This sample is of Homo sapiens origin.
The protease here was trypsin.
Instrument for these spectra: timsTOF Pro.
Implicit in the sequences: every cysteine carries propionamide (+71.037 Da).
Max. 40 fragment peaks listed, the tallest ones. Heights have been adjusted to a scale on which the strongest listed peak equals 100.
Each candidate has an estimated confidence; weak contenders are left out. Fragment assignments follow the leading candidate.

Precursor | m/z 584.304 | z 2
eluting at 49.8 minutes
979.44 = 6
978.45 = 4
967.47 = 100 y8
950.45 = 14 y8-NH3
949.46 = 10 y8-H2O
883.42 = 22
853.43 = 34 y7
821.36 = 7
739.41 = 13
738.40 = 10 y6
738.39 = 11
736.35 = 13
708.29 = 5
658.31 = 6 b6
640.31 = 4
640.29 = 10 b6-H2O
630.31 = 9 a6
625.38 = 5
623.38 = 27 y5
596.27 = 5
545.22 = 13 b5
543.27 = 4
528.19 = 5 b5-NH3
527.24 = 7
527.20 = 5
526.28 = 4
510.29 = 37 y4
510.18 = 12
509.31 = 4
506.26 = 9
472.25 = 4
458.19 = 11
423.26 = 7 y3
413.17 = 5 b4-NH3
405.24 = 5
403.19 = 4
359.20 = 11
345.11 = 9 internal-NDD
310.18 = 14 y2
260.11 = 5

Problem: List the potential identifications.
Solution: SLNDDISLYK (prob. 99%)

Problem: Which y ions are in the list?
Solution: y2, y3, y4, y5, y6, y7 and y8.

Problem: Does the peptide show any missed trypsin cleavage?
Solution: Count: 0.